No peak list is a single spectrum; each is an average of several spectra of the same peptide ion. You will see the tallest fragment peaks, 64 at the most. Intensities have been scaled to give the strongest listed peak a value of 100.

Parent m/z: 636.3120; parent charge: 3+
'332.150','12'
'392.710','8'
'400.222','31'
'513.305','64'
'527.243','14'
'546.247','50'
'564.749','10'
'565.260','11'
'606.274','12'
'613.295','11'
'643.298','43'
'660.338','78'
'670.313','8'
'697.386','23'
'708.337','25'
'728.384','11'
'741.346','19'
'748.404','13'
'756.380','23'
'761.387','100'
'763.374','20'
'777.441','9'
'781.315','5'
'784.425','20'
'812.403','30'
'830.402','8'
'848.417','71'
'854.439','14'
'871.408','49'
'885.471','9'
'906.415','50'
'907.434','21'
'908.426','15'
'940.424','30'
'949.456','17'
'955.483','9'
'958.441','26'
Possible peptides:
#1 YPAVDPLDSTSTM[Oxidation]LQPR | 99%
Share of listed intensity explained: 69%
Bonds covered: 11 of 16
Protein: ATP synthase subunit beta, chloroplastic (atpB, P00827)
Position in protein: 362-378
Taxon: Zea mays
Annotated peaks:
mz,ion
332.15,b3
400.22,y3
513.31,y4
546.25,b5
643.30,b6
660.34,y5
697.39,y6-CH4SO
728.38,a7
756.38,b7
761.39,y6
784.43,y7-CH4SO
830.40,y7-H2O
848.42,y7
871.41,b8
885.47,y8-CH4SO
940.42,b9-H2O
949.46,y8
958.44,b9

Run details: Derived from Zea mays. Tandem mass spectra were obtained by CID.